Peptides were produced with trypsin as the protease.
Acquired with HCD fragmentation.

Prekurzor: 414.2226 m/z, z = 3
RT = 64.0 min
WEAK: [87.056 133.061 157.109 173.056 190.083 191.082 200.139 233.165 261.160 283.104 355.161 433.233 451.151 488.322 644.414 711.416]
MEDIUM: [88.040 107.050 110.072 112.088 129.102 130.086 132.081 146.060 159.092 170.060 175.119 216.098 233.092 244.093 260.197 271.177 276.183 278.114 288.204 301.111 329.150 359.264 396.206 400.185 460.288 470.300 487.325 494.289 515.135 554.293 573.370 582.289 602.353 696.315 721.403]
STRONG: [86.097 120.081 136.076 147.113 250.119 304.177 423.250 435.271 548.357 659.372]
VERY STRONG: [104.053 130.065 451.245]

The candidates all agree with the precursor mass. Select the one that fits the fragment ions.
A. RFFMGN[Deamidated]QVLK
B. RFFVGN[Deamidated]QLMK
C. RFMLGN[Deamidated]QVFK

A fits best. Matching the b and y ions to the spectrum gives 9 for A, 3 for B and 3 for C.

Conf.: 95%
Peaks accounted for:
147.113 y1+
260.197 y2+
359.264 y3+
487.325 y4+
602.353 y5+
659.372 y6+
304.177 b2+
451.245 b3+
582.289 b4+
129.102 y1-H2O+
130.086 y1-NH3+
470.300 y4-NH3+
433.233 b3-H2O+
276.183 a2+
423.250 a3+
554.293 a4+
173.056 internal-GN[Deamidated]
216.098 internal-N[Deamidated]Q-CO
244.093 internal-N[Deamidated]Q
400.185 internal-GN[Deamidated]QV
86.097 immonium L/I
104.053 immonium M
112.088 immonium R-NH3
120.081 immonium F